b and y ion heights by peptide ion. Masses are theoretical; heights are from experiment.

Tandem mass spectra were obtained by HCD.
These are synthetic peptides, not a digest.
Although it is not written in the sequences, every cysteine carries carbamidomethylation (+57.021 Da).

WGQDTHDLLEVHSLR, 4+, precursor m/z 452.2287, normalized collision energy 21
	175.119(10) (y1)
	244.108(14) (b2)
	256.651(95) (y4^2+)
	306.185(222) (y5^2+)
	370.706(13) (y6^2+)
	375.235(92) (y3)
	406.891(55) (y10^3+)
	427.248(37) (y7^2+)
	440.574(716) (y11^3+)
	478.916(57) (y12^3+)
	483.790(49) (y8^2+)
	487.194(67) (b4)
	512.294(77) (y4)
	521.602(87) (y13^3+)
	540.609(999) (y14^3+)
	609.833(32) (y10^2+)
	660.357(18) (y11^2+)
	717.870(53) (y12^2+)
	740.405(15) (y6)

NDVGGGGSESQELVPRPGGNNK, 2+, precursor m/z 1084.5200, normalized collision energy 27
	230.077(196) (b2)
	329.146(124) (b3)
	557.231(80) (b7)
	586.294(162) (y6)
	773.306(49) (b9)
	834.919(61) (y16^2+)
	839.448(999) (y8)
	863.429(42) (y17^2+)
	891.940(96) (y18^2+)
	920.451(320) (y19^2+)
	938.517(334) (y9)
	969.985(511) (y20^2+)
	988.397(71) (b11)
	1027.499(85) (y21^2+)
	1051.601(131) (y10)
	1117.439(77) (b12)
	1180.643(98) (y11)
	1230.523(110) (b13)
	1308.702(90) (y12)
	1329.592(193) (b14)
	1395.734(143) (y13)
	1524.776(62) (y14)
	1582.746(65) (b16)
	1839.894(51) (y19)

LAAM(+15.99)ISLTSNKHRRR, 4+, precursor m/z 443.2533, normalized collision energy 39
	175.119(999) (y1)
	185.128(442) (b2)
	256.166(327) (b3)
	312.694(30) (y4^2+)
	318.522(13) (y7^3+)
	331.220(43) (y2)
	352.204(42) (y8^3+)
	376.741(64) (y5^2+)
	389.899(10) (y9^3+)
	403.201(211) (b4)
	418.909(17) (y10^3+)
	433.763(60) (y6^2+)
	456.604(8) (y11^3+)
	477.279(228) (y7^2+)
	487.321(9) (y3)
	516.285(31) (b5)
	527.802(505) (y8^2+)
	529.295(9) (y13^3+)
	584.344(310) (y9^2+)
	627.861(767) (y10^2+)
	684.403(313) (y11^2+)
	757.920(16) (y12^2+)
	953.550(10) (y7)
	1054.598(10) (y8)